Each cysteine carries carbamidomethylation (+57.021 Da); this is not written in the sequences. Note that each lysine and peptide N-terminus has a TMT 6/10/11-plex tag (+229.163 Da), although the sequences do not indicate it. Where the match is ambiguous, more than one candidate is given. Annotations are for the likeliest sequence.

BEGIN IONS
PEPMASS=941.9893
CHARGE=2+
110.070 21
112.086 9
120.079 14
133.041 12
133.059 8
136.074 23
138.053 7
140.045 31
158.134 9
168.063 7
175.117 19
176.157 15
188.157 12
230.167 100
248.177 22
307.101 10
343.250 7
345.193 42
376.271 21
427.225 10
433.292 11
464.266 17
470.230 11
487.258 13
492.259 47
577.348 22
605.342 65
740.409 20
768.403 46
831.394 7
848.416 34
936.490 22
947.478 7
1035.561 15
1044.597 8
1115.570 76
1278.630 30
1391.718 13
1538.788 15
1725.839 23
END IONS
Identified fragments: 175.12 (y1 +R), 487.26 (y5), 848.42 (y8 +PTY), 947.48 (y9 +V), 1115.57 (y11 +PA), 1278.63 (y12 +Y), 1391.72 (y13 +L), 1538.79 (y14 +F), 345.19 (b1 +D), 492.26 (b2 +F), 605.34 (b3 +L), 768.40 (b4 +Y), 936.49 (b6 +PA), 1035.56 (b7 +V), 470.23 (y5-NH3), 831.39 (y8-NH3), 464.27 (a2), 577.35 (a3), 740.41 (a4), 112.09 (imm(R-NH3)), 120.08 (imm(F)), 136.07 (imm(Y)), 230.17 (tag ion)
First choice: DFLYPAVPTYPGTGR
Match confidence: firm
Could also be: nothing close
Elemental formula: C86[13C]4H132N19[15N]O24
Theoretical neutral mass: 1881.9828 Da
Share of listed intensity explained: 74%
Bond coverage: 8 of 14
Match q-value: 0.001
Source protein: Calx-beta domain-containing protein (NEMVEDRAFT_v1g246781, A7SQL7)
Location: 295-309
Protein's organism: Nematostella vectensis
Stretches of unproven order: P5-A6, P8-Y10, P11-G14

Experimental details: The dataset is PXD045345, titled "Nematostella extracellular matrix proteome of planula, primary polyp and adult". The sample comes from Nematostella vectensis. Sample details: material: decellularized mesoglea (extracellular matrix). Digestion of the proteins employed trypsin. Note that the instrument was Q Exactive.